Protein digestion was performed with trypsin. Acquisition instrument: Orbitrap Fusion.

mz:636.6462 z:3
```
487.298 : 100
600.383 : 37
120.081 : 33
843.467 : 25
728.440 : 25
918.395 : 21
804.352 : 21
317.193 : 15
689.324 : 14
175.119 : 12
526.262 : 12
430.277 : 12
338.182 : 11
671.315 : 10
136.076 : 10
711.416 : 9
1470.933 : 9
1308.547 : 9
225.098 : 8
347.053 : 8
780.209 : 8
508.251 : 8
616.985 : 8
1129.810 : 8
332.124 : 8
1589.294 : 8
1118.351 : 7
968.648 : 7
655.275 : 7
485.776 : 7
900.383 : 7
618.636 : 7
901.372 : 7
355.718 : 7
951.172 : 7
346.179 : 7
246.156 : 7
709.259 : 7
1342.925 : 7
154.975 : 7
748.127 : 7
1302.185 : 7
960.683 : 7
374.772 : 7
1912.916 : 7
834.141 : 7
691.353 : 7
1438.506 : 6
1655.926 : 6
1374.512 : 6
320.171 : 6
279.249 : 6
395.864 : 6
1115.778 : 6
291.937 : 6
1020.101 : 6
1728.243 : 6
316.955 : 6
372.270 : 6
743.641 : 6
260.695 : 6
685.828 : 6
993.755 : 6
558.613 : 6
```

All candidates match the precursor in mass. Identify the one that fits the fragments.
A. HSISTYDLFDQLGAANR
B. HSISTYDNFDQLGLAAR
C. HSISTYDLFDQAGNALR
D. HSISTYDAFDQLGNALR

HSISTYDNFDQLGLAAR (B). Matched b and y ion counts: 6 for A, 15 for B, 6 for C and 6 for D.

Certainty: very high
Ions assigned: {"imm(F)": 120.08, "imm(Y)": 136.08, "y1": 175.12, "b2": 225.10, "y2": 246.16, "y3": 317.19, "b3-H2O": 320.17, "b3": 338.18, "y4": 430.28, "y5": 487.30, "b5-H2O": 508.25, "b5": 526.26, "y6": 600.38, "b6-H2O": 671.32, "b6": 689.32, "y7-NH3": 711.42, "y7": 728.44, "b7": 804.35, "y8": 843.47, "b8-H2O": 900.38, "b8-NH3": 901.37, "b8": 918.40, "b11": 1308.55}